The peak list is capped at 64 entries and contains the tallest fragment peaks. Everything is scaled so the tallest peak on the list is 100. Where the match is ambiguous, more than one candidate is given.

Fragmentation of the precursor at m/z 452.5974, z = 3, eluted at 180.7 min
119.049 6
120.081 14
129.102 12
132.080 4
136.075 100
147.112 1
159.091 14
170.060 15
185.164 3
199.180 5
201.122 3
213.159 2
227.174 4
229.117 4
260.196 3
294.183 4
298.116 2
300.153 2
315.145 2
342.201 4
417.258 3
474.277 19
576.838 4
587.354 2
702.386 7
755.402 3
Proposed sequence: WQLLLDLGGGRK [very high, 99%]
Modifications: none; Molecular formula: C62H102N18O16; Calculated mass: 1354.7721 Da; Mass error: -1.3 ppm; Matched intensity: 30%; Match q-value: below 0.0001; Protein's organism: Pseudomonas putida; Measured neutral mass: 1354.770 Da
Annotation:
| m/z | ion |
|---|---|
| 147.112 | y1 |
| 417.258 | y4 |
| 474.277 | y5 |
| 587.354 | y6 |
| 294.183 | y6++ |
| 702.386 | y7 |
| 315.145 | b2 |
| 129.102 | y1-H2O |
| 576.838 | y11-NH3++ |
| 298.116 | b2-NH3 |
| 342.201 | internal-LLD |
| 159.091 | imm. W |

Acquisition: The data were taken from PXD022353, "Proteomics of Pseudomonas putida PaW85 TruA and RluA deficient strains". Organism of origin: Pseudomonas putida KT2440. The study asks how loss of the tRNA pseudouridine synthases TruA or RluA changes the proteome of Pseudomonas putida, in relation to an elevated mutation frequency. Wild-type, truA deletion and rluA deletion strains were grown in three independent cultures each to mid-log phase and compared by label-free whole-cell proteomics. Experimental condition: strain: PaW85 (KT2440 isogenic); material: whole cells; genotype: wild type; medium: M9 glucose + casamino acids; time: mid-log phase. Enzyme: trypsin. Acquisition instrument: LTQ Orbitrap XL.